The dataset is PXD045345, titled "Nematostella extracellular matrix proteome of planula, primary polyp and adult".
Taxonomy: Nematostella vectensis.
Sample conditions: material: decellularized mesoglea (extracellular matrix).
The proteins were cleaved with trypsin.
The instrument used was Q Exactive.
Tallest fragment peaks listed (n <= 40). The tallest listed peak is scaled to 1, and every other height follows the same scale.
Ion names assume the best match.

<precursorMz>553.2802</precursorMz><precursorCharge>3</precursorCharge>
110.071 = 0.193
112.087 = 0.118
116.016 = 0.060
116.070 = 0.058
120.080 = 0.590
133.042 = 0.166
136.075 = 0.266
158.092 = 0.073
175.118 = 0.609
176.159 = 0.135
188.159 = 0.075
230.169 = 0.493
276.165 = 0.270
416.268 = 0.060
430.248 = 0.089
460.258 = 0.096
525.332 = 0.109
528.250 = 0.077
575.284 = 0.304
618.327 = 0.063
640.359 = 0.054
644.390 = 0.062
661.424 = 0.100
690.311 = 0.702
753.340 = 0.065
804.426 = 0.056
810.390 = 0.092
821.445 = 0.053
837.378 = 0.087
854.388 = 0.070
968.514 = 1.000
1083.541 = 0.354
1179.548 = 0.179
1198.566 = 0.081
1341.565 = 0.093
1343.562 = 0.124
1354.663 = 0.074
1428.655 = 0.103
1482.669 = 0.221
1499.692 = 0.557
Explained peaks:
m/z 175.12: y1
m/z 821.45: y4
m/z 968.51: y5
m/z 1083.54: y6
m/z 1198.57: y7
m/z 460.26: b2
m/z 575.28: b3
m/z 690.31: b4
m/z 837.38: b5
m/z 1354.66: b7
m/z 158.09: y1-NH3
m/z 644.39: y3-NH3
m/z 804.43: y4-NH3
m/z 112.09: imm R-NH3
m/z 120.08: imm F
m/z 133.04: imm C(cam)
m/z 230.17: whole tag
Proposed sequence: [+229.1629]-TEDDFC[+57.0215]K[+229.1629]ER, 99%
Calculated mass: 1656.8183 Da | Precursor error: +0.3 ppm | Intensity explained: 61% | Bonds covered: 6 of 8 | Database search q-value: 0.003 | From protein: Chitin-binding type-2 domain-containing protein (NEMVEDRAFT_v1g214761, A7SN02) | Position in protein: 17-25 | Specificity: one end was not made by the enzyme